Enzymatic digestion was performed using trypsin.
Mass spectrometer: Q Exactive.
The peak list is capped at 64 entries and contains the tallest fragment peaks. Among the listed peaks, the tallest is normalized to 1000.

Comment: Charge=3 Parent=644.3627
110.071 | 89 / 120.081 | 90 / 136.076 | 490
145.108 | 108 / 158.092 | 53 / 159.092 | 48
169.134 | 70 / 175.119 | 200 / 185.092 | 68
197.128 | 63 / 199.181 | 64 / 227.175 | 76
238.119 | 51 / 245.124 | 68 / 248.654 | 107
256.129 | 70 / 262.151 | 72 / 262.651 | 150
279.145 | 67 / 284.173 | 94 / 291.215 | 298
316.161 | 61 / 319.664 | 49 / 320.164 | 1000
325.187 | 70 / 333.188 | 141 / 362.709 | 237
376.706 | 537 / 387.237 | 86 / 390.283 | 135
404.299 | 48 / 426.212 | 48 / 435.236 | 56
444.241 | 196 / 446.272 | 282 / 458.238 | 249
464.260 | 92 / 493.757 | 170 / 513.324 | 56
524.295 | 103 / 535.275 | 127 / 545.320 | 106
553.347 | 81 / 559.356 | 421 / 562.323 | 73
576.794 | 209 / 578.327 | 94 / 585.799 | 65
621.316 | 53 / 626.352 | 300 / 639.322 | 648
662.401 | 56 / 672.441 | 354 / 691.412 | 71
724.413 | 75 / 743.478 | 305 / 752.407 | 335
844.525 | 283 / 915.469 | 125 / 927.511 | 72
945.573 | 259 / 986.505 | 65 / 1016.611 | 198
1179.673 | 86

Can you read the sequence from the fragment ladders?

For precursor m/z 644.3627 and charge 3+: neutral mass 1930.066 Da.

y ladder, read from the C-terminal end, beginning with water plus a proton (19.018):
y1 175.119: +156.101 = R
y2 262.151: +87.032 = S
y3 333.188: +71.037 = A
y4 446.272: +113.084 = L/I
y5 559.356: +113.084 = L/I
y6 672.441: +113.085 = L/I
y7 743.478: +71.037 = A
y8 844.525: +101.047 = T
y9 945.573: +101.048 = T
y10 1016.611: +71.038 = A
y11 1179.673: +163.062 = Y
From the final y ion to the full peptide (MH+): 751.40 = a gap that this step does not resolve

The b ions, taken from the N-terminus, build up from a proton (1.007):
b2 387.237: +386.230 = perhaps E + L/I, after taking off the terminal +144.10 (order unknown)
b3 524.295: +137.058 = H
b4 639.322: +115.027 = D
b5 752.407: +113.085 = L/I
b6 915.469: +163.062 = Y
b7 986.505: +71.036 = A

So far the sequence reads <386.230>HDLYATTALLLASR, with masses in place of the unread parts. L = Leu or Ile.

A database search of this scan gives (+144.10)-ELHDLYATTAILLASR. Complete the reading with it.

386.230 Da is (+144.10)-EL, whose residues add up to 386.229.
Whole peptide: calculated 1930.065 Da, measured 1930.066.

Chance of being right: 99%
Peaks accounted for:
175.119: y1
262.151: y2
333.188: y3
446.272: y4
559.356: y5
672.441: y6
743.478: y7
844.525: y8
945.573: y9
1016.611: y10
1179.673: y11
387.237: b2
524.295: b3
262.651: b3 2+
639.322: b4
320.164: b4 2+
752.407: b5
376.706: b5 2+
915.469: b6
458.238: b6 2+
986.505: b7
493.757: b7 2+
158.092: y1-NH3
245.124: y2-NH3
316.161: y3-NH3
621.316: b4-H2O
535.275: b8-H2O 2+
585.799: b9-H2O 2+
724.413: a5
199.181: IL-CO internal
227.175: IL internal
110.071: immonium H
136.076: immonium Y
145.108: cleaved tag